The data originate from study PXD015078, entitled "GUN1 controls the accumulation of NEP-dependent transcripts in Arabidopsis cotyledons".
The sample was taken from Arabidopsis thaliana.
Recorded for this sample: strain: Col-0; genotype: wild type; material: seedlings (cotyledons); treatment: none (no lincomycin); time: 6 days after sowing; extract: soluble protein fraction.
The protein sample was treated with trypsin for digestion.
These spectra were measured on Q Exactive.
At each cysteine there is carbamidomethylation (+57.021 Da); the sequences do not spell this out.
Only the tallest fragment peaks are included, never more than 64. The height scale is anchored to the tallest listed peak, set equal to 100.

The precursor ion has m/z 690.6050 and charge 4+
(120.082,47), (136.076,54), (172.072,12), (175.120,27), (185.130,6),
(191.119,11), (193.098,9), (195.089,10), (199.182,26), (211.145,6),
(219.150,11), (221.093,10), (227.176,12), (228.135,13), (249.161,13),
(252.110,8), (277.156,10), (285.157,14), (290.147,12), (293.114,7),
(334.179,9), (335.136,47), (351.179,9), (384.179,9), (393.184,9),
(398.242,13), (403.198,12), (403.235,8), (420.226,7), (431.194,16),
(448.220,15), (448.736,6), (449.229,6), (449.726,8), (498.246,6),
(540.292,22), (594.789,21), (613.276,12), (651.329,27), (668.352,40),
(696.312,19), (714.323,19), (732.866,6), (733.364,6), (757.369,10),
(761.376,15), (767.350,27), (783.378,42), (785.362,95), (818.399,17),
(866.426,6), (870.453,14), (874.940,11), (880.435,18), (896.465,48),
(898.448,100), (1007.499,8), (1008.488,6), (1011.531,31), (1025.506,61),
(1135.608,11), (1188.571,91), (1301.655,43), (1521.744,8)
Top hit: GHGVFDTALIINGYLYELDQHLDR
Est. probability: 0.99
Modifications: none
Elemental formula: C125H187N33O38
Calculated mass: 2758.3715 Da
Precursor error: +7.0 ppm
Explained intensity: 94%
Bonds covered: 22 of 23
Neutral mass: 2758.391 Da
Order not shown by the fragments: G1-H2
Assigned peaks: 898.45 is b9, 785.36 is b8, 1188.57 is y9, 1025.51 is y8, 136.08 is imm(Y), 896.47 is y7, 120.08 is imm(F), 335.14 is NGY internal, 1301.66 is y10, 783.38 is y6, 668.35 is y5, 1011.53 is b10, 767.35 is b8-H2O, 651.33 is y10++, 175.12 is y1, 199.18 is LI-CO internal, 540.29 is y4, 594.79 is y9++, 696.31 is b7-H2O, 714.32 is b7, 880.44 is b9-H2O, 818.40 is y13++, 761.38 is y12++, 448.22 is INGY internal, 285.16 is ING internal, 870.45 is a9, 249.16 is YL-CO internal, 228.14 is IN internal, 398.24 is IING internal, 290.15 is y2, 172.07 is NG internal, 613.28 is b6, 227.18 is LI internal, 874.94 is y14++, 195.09 is b2, 221.09 is GY internal, 277.16 is YL internal, 757.37 is a8, 334.18 is GYL internal, 351.18 is b4, 384.18 is b8-H2O++, 193.10 is GY-CO internal, 393.18 is b8++, 1521.74 is y12, 1007.50 is y8-H2O, 403.24 is y3, 449.73 is b9++, 252.11 is b3, 293.11 is YE internal, 185.13 is AL internal, 733.36 is y11++ M+1, 498.25 is b5, 1008.49 is y8-NH3, 448.74 is y7++, 732.87 is y11++, 866.43 is y14-NH3++